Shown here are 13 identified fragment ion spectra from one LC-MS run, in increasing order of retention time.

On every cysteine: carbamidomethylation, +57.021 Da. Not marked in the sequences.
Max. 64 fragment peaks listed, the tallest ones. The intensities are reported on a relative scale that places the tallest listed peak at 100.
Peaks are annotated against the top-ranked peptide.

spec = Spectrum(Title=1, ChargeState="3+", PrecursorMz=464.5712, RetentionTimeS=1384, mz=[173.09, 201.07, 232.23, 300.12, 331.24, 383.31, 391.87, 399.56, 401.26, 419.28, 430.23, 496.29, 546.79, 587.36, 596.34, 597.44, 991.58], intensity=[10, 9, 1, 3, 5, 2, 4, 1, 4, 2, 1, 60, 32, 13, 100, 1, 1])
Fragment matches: 232.23 -> y2; 991.58 -> y10; 496.29 -> y10^2; 331.24 -> y10^3; 546.79 -> y11^2; 596.34 -> y12^2; 201.07 -> b2; 300.12 -> b3; 401.26 -> b4; 587.36 -> y12-H2O^2; 391.87 -> y12-H2O^3; 173.09 -> a2
Candidate: TVVTPGPAGQHDGR
Probability correct: 90%
Error: -2.6 ppm

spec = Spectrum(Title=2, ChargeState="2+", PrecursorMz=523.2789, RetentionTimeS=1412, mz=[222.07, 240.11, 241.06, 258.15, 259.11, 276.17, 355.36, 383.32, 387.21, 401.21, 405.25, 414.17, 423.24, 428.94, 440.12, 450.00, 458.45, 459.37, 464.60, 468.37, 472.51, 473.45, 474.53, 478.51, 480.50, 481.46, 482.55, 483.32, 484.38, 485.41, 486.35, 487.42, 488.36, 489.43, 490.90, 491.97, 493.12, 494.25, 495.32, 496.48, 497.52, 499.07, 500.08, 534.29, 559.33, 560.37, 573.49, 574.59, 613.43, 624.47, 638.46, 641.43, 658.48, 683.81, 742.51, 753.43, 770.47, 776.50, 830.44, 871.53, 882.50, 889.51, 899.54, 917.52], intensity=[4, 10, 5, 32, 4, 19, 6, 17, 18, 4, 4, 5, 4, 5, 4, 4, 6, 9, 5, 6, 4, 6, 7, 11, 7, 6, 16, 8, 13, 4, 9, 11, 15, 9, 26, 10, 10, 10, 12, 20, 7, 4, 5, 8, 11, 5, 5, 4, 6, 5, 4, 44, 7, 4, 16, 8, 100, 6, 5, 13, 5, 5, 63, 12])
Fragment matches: 276.17 -> y2; 405.25 -> y3; 534.29 -> y4; 776.50 -> y6; 889.51 -> y7; 383.32 -> b3; 641.43 -> b5; 770.47 -> b6; 899.54 -> b7; 387.21 -> y3-H2O; 495.32 -> b4-NH3; 624.47 -> b5-NH3; 753.43 -> b6-NH3; 882.50 -> b7-NH3; 355.36 -> a3; 484.38 -> a4; 613.43 -> a5; 742.51 -> a6; 871.53 -> y7-H2O or a7
Candidate: RLLEEEEK
Probability correct: 99%
Error: -1.8 ppm

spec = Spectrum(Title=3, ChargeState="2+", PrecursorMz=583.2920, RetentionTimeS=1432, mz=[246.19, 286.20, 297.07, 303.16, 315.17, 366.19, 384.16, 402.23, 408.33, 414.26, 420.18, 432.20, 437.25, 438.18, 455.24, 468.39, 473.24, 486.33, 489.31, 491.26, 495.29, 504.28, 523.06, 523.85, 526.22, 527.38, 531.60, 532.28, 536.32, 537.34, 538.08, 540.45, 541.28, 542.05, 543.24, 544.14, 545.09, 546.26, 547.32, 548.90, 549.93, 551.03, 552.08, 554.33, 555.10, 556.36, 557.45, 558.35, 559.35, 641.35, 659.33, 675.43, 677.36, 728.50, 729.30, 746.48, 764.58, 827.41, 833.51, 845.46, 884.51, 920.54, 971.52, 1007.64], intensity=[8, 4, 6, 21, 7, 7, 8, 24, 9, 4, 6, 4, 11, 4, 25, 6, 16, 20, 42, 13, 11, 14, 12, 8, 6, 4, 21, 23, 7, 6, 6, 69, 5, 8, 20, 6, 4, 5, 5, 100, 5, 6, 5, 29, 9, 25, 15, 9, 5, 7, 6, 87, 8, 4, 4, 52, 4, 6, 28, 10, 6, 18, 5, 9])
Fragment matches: 303.16 -> y3; 489.31 -> y5; 675.43 -> y7; 746.48 -> y8; 833.51 -> y9; 920.54 -> y10; 1007.64 -> y11; 504.28 -> y11^2; 420.18 -> b5; 491.26 -> b6; 677.36 -> b8; 286.20 -> y3-NH3; 728.50 -> y8-H2O; 408.33 -> y9-H2O^2; 495.29 -> y11-H2O^2; 315.17 -> b4-H2O; 473.24 -> b6-H2O; 659.33 -> b8-H2O; 845.46 -> b10-H2O; 402.23 -> b5-H2O or y4
Candidate: SASSSAVSSVGAR
Probability correct: 99%
Error: -3.5 ppm
Protein's organism: Mus musculus

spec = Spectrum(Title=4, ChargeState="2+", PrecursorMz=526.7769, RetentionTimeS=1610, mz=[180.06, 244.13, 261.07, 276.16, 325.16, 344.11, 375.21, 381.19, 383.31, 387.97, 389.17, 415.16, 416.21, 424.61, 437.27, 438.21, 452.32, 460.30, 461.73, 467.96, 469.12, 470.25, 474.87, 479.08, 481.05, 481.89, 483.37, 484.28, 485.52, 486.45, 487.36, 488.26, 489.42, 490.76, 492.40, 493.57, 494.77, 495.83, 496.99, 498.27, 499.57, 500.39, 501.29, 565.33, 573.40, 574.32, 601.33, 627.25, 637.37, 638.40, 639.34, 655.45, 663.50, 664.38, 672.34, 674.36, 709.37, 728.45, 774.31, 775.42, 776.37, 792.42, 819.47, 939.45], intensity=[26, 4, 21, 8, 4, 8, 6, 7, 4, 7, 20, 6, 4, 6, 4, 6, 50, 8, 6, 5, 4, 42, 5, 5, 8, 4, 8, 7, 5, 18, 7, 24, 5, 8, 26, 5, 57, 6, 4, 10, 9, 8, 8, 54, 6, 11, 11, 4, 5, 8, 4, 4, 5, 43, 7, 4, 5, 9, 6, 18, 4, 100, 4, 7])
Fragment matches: 381.19 -> y3; 452.32 -> y4; 565.33 -> y5; 664.38 -> y6; 792.42 -> y7; 939.45 -> y8; 261.07 -> b2; 389.17 -> b3; 488.26 -> b4; 601.33 -> b5; 672.34 -> b6; 819.47 -> b7; 775.42 -> y7-NH3; 460.30 -> a4; 470.25 -> y8^2 or b4-H2O; 489.42 -> b4 M+1; 776.37 -> y7-NH3 M+1
Candidate: IM(+15.99)QVIAM(+15.99)SK
Probability correct: 99%
Error: -1.3 ppm

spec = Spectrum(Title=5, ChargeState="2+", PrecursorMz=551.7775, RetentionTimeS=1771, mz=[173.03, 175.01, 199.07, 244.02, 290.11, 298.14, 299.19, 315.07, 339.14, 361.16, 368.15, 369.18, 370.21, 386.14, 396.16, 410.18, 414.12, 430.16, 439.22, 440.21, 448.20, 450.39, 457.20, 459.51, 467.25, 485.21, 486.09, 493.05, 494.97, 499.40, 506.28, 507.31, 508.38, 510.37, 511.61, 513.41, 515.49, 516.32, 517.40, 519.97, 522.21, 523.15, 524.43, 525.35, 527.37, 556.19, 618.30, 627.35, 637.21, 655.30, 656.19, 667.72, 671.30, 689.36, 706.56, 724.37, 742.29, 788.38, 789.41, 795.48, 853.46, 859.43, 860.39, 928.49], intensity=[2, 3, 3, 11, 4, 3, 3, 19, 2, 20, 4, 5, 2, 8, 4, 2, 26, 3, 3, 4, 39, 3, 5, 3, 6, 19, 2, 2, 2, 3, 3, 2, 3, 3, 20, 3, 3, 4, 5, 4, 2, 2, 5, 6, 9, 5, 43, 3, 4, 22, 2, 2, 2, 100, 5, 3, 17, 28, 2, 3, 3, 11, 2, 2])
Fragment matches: 175.01 -> y1; 290.11 -> y2; 361.16 -> y3; 448.20 -> y4; 618.30 -> y6; 689.36 -> y7; 788.38 -> y8; 859.43 -> y9; 173.03 -> b2; 244.02 -> b3; 315.07 -> b4; 414.12 -> b5; 485.21 -> b6; 556.19 -> b7; 655.30 -> b8; 742.29 -> b9; 928.49 -> b11; 671.30 -> y7-H2O; 396.16 -> b5-H2O; 467.25 -> b6-H2O; 637.21 -> b8-H2O; 724.37 -> b9-H2O; 386.14 -> a5; 627.35 -> a8; 486.09 -> b6 M+1; 656.19 -> b8 M+1; 789.41 -> y8 M+1; 860.39 -> y9 M+1
Candidate: DGAAVAAVSADR
Probability correct: 99%
Error: -0.9 ppm

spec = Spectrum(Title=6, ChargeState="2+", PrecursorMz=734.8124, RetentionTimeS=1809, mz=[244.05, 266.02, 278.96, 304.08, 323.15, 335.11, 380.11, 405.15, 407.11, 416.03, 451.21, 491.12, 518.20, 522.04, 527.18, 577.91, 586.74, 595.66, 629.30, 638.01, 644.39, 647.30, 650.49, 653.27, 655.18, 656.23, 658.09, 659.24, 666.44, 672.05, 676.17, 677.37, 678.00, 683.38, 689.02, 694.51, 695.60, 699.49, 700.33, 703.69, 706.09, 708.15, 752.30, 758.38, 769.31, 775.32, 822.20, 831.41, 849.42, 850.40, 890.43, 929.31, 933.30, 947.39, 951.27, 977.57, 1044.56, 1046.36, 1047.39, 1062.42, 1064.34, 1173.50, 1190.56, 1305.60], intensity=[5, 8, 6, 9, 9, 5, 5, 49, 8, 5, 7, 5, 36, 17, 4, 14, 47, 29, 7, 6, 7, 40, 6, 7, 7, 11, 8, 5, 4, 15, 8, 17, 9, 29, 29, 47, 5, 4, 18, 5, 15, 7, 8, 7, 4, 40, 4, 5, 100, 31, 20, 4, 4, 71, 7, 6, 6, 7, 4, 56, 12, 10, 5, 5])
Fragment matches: 304.08 -> y2; 405.15 -> y3; 518.20 -> y4; 647.30 -> y5; 775.32 -> y6; 890.43 -> y7; 947.39 -> y8; 1062.42 -> y9; 1190.56 -> y10; 595.66 -> y10^2; 1305.60 -> y11; 653.27 -> y11^2; 278.96 -> b2; 407.11 -> b3; 522.04 -> b4; 822.20 -> b7; 951.27 -> b8; 1064.34 -> b9; 629.30 -> y5-H2O; 758.38 -> y6-NH3; 929.31 -> y8-H2O; 1173.50 -> y10-NH3; 586.74 -> y10-H2O^2; 676.17 -> b6-H2O; 933.30 -> b8-H2O; 1046.36 -> b9-H2O
Candidate: YDQDGDQELTER
Probability correct: 99%
Error: -0.8 ppm

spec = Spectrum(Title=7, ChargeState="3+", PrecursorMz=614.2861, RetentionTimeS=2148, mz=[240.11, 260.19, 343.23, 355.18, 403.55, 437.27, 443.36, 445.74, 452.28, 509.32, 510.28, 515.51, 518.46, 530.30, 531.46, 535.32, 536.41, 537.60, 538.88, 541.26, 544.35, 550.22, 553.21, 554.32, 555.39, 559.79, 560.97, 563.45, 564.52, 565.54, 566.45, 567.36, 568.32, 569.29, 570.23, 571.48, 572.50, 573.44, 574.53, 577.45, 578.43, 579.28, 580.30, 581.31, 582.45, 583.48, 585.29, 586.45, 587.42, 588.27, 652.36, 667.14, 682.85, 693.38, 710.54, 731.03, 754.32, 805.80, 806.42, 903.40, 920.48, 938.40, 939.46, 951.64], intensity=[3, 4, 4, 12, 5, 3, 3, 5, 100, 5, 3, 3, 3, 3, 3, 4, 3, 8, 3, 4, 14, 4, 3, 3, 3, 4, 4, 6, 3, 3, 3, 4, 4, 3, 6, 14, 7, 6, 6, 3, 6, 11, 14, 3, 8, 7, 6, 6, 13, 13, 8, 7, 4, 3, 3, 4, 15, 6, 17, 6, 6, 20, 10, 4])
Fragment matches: 355.18 -> y6^2; 806.42 -> y7; 903.40 -> y8; 452.28 -> y8^2; 544.35 -> y10^2; 754.32 -> b9; 938.40 -> b11; 939.46 -> b11 M+1
Candidate: DPPAGASASPSPPLSSCSR
Probability correct: 90%
Error: -3.1 ppm

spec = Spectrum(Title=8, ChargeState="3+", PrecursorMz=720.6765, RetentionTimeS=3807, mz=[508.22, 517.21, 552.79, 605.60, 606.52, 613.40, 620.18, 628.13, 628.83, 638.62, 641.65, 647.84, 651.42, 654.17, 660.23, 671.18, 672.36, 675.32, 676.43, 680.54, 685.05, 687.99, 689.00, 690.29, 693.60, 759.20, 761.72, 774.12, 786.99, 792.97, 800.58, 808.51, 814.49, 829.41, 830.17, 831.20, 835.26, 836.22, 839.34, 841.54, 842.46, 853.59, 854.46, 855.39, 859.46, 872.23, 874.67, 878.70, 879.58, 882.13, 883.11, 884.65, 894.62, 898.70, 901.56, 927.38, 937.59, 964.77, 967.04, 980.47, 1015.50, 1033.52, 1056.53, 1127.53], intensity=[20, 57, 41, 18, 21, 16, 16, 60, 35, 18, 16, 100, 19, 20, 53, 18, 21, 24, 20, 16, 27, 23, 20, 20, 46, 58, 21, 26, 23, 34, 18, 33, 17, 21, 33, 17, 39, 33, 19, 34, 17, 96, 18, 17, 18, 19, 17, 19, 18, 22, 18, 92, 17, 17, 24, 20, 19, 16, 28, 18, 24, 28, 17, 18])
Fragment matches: 835.26 -> y7; 1033.52 -> y9; 517.21 -> y9^2; 552.79 -> y10^2; 660.23 -> y12^2; 980.47 -> y17^2; 841.54 -> b7; 1056.53 -> b9; 1127.53 -> b10; 842.46 -> b7 M+1
Candidate: LSPWEDLSQAPTM(+15.99)DSPLEK
Probability correct: 90%
Error: -0.7 ppm

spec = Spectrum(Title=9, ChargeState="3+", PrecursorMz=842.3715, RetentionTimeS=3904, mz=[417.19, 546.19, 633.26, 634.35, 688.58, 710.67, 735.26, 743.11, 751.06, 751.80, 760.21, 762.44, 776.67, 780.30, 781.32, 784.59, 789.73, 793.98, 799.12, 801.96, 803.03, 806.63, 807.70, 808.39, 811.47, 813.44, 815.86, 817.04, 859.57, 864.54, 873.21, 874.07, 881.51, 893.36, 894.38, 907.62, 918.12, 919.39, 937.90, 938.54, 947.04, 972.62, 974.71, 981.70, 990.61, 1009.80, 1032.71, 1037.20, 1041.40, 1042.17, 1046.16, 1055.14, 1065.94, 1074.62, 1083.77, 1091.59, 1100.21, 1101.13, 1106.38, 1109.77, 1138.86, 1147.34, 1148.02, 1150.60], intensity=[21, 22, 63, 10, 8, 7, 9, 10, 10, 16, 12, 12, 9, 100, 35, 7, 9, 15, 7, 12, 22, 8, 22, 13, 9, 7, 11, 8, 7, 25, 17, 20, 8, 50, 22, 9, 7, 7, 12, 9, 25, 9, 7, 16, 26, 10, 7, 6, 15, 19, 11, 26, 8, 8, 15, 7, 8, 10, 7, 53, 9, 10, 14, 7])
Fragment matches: 417.19 -> y5; 546.19 -> y6; 633.26 -> y7; 780.30 -> y8; 893.36 -> y9; 1150.60 -> y12; 1065.94 -> y20^2; 1109.77 -> y21^2; 919.39 -> b7; 1147.34 -> b9; 760.21 -> b13^2; 947.04 -> b16^2; 990.61 -> b17^2; 1055.14 -> b18^2; 937.90 -> b16-H2O^2; 634.35 -> y7 M+1; 781.32 -> y8 M+1; 894.38 -> y9 M+1
Candidate: FCSEEEHPMEVGSLLFSEGGAGR
Probability correct: 99%
Error: -2.9 ppm

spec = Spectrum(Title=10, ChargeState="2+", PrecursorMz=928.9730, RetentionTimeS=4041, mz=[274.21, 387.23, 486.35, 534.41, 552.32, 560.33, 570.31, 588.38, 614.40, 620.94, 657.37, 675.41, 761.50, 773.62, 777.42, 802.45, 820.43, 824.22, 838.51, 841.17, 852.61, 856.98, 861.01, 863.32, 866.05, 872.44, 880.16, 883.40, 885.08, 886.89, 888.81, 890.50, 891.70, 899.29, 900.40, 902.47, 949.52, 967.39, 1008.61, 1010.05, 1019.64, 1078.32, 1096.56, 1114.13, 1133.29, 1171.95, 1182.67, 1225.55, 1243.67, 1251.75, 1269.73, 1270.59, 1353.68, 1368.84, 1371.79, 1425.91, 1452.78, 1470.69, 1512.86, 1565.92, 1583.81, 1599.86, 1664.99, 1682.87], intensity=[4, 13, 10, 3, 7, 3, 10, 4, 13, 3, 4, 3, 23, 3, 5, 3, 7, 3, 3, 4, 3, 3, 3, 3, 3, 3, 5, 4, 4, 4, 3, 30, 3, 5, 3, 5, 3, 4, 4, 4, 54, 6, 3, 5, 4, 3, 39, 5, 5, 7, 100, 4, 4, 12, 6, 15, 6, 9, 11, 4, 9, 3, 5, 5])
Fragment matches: 274.21 -> y2; 387.23 -> y3; 486.35 -> y4; 614.40 -> y5; 761.50 -> y6; 890.50 -> y7; 1019.64 -> y8; 1182.67 -> y9; 1269.73 -> y10; 1368.84 -> y11; 1425.91 -> y12; 1512.86 -> y13; 1599.86 -> y14; 856.98 -> y15^2; 588.38 -> b7; 675.41 -> b8; 838.51 -> b9; 967.39 -> b10; 1096.56 -> b11; 1243.67 -> b12; 1371.79 -> b13; 1470.69 -> b14; 1583.81 -> b15; 1682.87 -> b16; 1251.75 -> y10-H2O; 570.31 -> b7-H2O; 657.37 -> b8-H2O; 820.43 -> b9-H2O; 949.52 -> b10-H2O; 1225.55 -> b12-H2O; 1353.68 -> b13-H2O; 1452.78 -> b14-H2O; 1565.92 -> b15-H2O; 1664.99 -> b16-H2O; 560.33 -> a7; 1270.59 -> y10 M+1
Candidate: GSISSGVSYEEFQVLVR
Probability correct: 99%
Error: -0.1 ppm

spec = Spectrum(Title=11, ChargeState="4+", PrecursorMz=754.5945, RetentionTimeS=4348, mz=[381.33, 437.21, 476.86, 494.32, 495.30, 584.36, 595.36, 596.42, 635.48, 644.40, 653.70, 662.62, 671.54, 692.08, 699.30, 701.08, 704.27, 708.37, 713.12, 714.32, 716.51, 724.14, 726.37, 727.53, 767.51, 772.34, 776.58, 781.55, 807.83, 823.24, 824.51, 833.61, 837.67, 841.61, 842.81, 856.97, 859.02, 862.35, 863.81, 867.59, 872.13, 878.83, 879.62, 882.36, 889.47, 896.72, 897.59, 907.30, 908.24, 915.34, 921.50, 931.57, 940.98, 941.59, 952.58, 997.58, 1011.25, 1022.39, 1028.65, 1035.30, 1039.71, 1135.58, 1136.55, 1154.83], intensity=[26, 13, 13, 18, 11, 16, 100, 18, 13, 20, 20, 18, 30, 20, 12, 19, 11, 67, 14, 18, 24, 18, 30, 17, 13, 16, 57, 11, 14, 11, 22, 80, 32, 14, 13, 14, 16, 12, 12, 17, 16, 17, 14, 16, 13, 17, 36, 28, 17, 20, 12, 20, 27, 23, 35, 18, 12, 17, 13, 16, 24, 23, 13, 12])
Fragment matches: 381.33 -> y3; 494.32 -> y4; 595.36 -> y5; 708.37 -> y6; 837.67 -> y7; 952.58 -> y8; 1039.71 -> y9; 776.58 -> y14^2; 833.61 -> y15^2; 897.59 -> y16^2; 940.98 -> y17^2; 997.58 -> y18^2; 437.21 -> b4; 584.36 -> b5; 907.30 -> b7; 1022.39 -> b8; 1135.58 -> b9; 781.55 -> b13^2; 1154.83 -> b20^2; 726.37 -> b6-H2O; 596.42 -> y5 M+1; 727.53 -> b6-H2O M+1; 908.24 -> b7 M+1
Candidate: GSEYFCYDLSQNPIQSSSDEITLSFK
Probability correct: 99%
Error: -0.1 ppm

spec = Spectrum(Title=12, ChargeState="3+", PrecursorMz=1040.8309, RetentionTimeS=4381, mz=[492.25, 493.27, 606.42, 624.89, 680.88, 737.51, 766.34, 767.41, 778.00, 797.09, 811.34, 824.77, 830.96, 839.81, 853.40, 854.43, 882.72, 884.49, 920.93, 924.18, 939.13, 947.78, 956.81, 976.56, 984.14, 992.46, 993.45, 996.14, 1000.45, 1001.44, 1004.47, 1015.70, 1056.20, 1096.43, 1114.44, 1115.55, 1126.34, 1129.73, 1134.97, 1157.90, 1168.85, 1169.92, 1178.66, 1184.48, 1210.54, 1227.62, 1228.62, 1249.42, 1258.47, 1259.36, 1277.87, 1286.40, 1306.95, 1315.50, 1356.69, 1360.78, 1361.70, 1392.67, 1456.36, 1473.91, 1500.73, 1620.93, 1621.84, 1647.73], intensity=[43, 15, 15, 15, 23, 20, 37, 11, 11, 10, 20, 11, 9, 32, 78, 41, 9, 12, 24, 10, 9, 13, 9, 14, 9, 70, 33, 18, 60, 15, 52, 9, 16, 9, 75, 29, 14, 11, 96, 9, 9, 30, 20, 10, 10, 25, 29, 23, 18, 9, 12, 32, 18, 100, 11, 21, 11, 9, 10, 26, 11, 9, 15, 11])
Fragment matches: 492.25 -> y4; 606.42 -> y5; 766.34 -> y6; 853.40 -> y7; 1000.45 -> y8; 1114.44 -> y9; 1227.62 -> y10; 1356.69 -> y11; 1500.73 -> y13; 1647.73 -> y14; 824.77 -> y14^2; 992.46 -> b9; 1360.78 -> b13; 680.88 -> b13^2; 737.51 -> b14^2; 1620.93 -> b15; 839.81 -> b16^2; 947.78 -> b18^2; 1004.47 -> b19^2; 1134.97 -> b21^2; 1315.50 -> b24^2; 1210.54 -> y10-NH3; 1056.20 -> y19-H2O^2; 1473.91 -> b27^2 or b14; 493.27 -> y4 M+1; 767.41 -> y6 M+1; 854.43 -> y7 M+1; 993.45 -> b9 M+1; 1001.44 -> y8 M+1; 1115.55 -> y9 M+1; 1361.70 -> b13 M+1
Candidate: DLDNGHINIPTGILFGSEINFSCNPGYR
Probability correct: 99%
Error: -2.0 ppm

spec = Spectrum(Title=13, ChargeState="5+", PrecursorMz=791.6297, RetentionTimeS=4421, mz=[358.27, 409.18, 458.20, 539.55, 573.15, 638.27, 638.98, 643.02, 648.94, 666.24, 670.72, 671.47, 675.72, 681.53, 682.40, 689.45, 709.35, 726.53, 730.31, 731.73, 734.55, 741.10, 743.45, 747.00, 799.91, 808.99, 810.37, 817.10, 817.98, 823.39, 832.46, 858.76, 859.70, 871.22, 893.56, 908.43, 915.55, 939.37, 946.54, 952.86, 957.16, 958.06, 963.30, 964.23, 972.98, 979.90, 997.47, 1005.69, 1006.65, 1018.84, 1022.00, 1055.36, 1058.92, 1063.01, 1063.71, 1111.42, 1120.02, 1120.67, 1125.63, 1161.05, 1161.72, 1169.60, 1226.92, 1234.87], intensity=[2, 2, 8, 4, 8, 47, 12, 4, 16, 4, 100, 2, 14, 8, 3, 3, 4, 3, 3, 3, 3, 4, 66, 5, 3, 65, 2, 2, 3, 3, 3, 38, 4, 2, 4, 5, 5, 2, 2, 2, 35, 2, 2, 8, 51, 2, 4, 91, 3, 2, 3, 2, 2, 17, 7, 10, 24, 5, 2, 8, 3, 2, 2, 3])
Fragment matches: 957.16 -> y18^2; 1005.69 -> y19^2; 670.72 -> y19^3; 1063.01 -> y20^2; 1169.60 -> y22^2; 638.27 -> b13^2; 743.45 -> b15^2; 808.99 -> b16^2; 858.76 -> b17^2; 972.98 -> b19^2; 681.53 -> b20^3; 409.18 -> b4-H2O; 893.56 -> b9-H2O; 675.72 -> b20-H2O^3 or b20-NH3^3; 964.23 -> b19-H2O^2 or b28^3; 1120.02 -> y21^2 or b22^2; 1161.05 -> y22-H2O^2 or y22-NH3^2
Candidate: NSKPEAGARPPAVPIMVNDPPVPALLWAQEVGHVLAGR
Probability correct: 90%
Error: +0.6 ppm
Protein's organism: Mus musculus

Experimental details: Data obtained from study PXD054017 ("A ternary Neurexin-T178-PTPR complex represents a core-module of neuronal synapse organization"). Organisms in this study: Mus musculus and Rattus norvegicus. Proteolysis: trypsin. Fragmentation by CID. Fragment m/z values are accurate only to about 0.5.